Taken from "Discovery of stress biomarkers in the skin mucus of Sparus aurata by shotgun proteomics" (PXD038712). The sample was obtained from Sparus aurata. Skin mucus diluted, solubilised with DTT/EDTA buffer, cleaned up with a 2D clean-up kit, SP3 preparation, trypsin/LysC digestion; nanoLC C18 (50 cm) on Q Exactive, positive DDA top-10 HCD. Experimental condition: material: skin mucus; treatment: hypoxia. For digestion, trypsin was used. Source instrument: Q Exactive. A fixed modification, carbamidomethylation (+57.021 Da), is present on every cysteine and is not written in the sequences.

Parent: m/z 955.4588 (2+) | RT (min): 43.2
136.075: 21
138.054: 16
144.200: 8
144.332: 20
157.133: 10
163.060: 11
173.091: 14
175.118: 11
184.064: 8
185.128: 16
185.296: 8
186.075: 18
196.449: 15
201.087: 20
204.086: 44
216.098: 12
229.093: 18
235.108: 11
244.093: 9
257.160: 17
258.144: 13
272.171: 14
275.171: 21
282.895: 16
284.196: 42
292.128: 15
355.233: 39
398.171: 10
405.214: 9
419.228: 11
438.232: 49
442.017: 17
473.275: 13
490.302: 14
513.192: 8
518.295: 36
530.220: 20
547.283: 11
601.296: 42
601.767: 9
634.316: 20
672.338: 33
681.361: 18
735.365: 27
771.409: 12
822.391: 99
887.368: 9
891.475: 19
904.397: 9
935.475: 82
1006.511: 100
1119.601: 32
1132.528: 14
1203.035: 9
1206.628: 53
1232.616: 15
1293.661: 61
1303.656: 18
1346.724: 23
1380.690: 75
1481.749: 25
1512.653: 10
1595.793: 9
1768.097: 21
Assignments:
ion	m/z
y(1) +R	175.118
y(2) +P	272.171
y(5) +TSS	547.283
y(6) +S	634.316
y(7) +T	735.365
y(8) +S	822.391
y(9) +L	935.475
y(10) +A	1006.511
y(11) +L	1119.601
y(12) +S	1206.628
y(13) +S	1293.661
y(14) +S	1380.690
y(15) +T	1481.749
y(16) +N	1595.793
b(2) +AE	201.087
b(5) +NNT	530.220
b(9)	904.397
b(5)-NH3	513.192
b(9)-NH3	887.368
a(2)	173.091
LA-CO internal	157.133
LA internal	185.128
NT internal	216.098
NN internal	229.093
EN internal	244.093
Hits:
1. AENNTSSSLALSTSTSSPR: 0.99
Calculated mass: 1908.9025 Da
Precursor mass error: +0.3 ppm
Share of listed intensity explained: 51%